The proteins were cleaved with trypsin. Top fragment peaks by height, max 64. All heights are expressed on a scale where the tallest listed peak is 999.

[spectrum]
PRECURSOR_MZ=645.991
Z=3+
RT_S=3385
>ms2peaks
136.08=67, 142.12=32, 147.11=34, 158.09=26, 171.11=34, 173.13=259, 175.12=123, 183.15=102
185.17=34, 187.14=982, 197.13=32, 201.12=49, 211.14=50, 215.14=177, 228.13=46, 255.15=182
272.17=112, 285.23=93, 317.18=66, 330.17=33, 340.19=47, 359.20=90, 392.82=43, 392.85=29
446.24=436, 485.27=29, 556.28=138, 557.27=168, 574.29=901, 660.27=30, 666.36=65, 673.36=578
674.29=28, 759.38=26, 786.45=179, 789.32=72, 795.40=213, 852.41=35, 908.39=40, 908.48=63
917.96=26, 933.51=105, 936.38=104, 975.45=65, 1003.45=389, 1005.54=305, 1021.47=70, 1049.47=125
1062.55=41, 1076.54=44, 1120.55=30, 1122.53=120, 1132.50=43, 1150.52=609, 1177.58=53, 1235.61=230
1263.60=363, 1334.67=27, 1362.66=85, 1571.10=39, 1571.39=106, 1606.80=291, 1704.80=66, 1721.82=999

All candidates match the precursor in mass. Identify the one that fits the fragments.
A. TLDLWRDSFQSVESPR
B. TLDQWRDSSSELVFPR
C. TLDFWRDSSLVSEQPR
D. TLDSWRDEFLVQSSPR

Result: D, TLDSWRDEFLVQSSPR.

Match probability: 0.99
Peak identities:
175.12	y1 +R
272.17	y2 +P
359.20	y3 +S
446.24	y4 +S
574.29	y5 +Q
673.36	y6 +V
786.45	y7 +L
933.51	y8 +F
1062.55	y9 +E
1177.58	y10 +D
1606.80	y13 +SWR
1721.82	y14 +D
917.96	y15++ +L
215.14	b2 +TL
330.17	b3 +D
759.38	b6 +SWR
1003.45	b8 +DE
1150.52	b9 +F
1263.60	b10 +L
1362.66	b11 +V
158.09	y1-NH3
255.15	y2-NH3
556.28	y5-H2O
557.27	y5-NH3
1704.80	y14-NH3
852.41	y14-H2O++
197.13	b2-H2O
1132.50	b9-H2O
187.14	a2
975.45	a8
1122.53	a9
1235.61	a10
1334.67	a11
228.13	VQ internal